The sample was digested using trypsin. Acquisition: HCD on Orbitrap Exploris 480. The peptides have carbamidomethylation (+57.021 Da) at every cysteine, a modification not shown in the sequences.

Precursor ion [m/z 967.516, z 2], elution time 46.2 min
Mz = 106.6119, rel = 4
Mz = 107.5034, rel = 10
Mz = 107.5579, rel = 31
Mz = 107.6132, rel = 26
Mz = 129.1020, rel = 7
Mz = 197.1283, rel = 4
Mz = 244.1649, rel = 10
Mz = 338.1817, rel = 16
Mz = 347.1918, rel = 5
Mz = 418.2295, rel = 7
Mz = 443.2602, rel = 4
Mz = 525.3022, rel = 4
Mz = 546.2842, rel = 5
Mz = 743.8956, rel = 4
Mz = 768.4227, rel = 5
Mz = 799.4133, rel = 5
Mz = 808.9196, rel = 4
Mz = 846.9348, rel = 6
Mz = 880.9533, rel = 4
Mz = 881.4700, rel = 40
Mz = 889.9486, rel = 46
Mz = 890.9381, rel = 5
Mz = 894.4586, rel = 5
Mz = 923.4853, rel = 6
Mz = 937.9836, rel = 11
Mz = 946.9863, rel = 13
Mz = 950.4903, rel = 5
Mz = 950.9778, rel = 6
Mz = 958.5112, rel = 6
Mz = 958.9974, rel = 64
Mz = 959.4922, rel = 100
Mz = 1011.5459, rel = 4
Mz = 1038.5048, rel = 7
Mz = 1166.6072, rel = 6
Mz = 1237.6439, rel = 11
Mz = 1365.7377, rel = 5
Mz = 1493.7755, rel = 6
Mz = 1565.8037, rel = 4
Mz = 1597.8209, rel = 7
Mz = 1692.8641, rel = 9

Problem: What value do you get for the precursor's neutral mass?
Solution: Subtract 1.00728 from the m/z and multiply the result by 2: 1933.017 Da.

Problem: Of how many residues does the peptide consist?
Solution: The peptide is 18 residues long.

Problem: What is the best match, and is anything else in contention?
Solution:
1. TAPVAEKAKDYTLQAAEK (99%)

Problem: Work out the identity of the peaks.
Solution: {"129.1020": "y_1-H2O", "347.1918": "y_3", "418.2295": "y_4", "443.2602": "KAKD internal", "525.3022": "PVAEK internal", "546.2842": "y_5", "768.4227": "b_8", "881.4700": "y_16^2+", "894.4586": "b_17^2+", "923.4853": "y_8", "958.5112": "precursor-H2O^2+", "958.9974": "precursor-NH3^2+", "959.4922": "precursor-NH3^2+ isotope", "1011.5459": "b_10", "1038.5048": "y_9", "1166.6072": "y_10", "1237.6439": "y_11", "1365.7377": "y_12", "1565.8037": "y_14"}

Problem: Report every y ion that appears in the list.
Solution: y3, y4, y5, y8, y9, y10, y11, y12, y14 and y16.